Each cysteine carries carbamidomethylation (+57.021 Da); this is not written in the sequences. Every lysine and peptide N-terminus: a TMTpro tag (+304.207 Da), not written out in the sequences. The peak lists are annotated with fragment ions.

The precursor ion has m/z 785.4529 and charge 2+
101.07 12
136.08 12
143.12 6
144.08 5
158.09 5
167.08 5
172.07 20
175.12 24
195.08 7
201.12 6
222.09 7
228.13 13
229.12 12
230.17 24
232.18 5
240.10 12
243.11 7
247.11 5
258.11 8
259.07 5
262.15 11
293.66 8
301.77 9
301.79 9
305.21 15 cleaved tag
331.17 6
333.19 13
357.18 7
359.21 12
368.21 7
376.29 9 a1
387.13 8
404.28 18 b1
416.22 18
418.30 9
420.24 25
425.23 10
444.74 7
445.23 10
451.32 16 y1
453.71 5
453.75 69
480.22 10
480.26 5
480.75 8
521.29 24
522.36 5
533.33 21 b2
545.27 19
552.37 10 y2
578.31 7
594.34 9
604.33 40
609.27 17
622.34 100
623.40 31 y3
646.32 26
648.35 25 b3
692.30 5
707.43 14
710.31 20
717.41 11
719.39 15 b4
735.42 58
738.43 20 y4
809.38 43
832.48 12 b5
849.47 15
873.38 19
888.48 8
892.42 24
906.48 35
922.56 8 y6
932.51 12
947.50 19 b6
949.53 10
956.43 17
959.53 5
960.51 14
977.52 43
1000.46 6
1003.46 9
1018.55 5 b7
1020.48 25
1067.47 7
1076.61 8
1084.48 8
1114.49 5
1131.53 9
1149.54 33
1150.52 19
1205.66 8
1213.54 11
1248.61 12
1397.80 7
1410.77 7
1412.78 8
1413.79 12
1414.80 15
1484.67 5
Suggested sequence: VEDALN(+0.98)ATK [probable, 90%]
Modified residues: deamidation on N6
Elemental formula: C56[13C]14H118N12[15N]4O23
Calculated mass: 1568.8907 Da
Measured neutral mass: 1568.891 Da
Order not fixed by the main ion series: none

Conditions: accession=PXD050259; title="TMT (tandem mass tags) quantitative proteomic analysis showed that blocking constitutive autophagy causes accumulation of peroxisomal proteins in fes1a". Sampled organism(s): Arabidopsis thaliana. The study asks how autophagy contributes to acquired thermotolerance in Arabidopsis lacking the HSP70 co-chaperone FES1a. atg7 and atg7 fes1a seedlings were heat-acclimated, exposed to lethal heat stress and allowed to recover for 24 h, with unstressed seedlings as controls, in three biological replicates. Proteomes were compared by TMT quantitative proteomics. Sample details: material: seedlings; medium: MS solid medium. Proteolytic enzyme: trypsin. Measured on Q Exactive HF (HCD).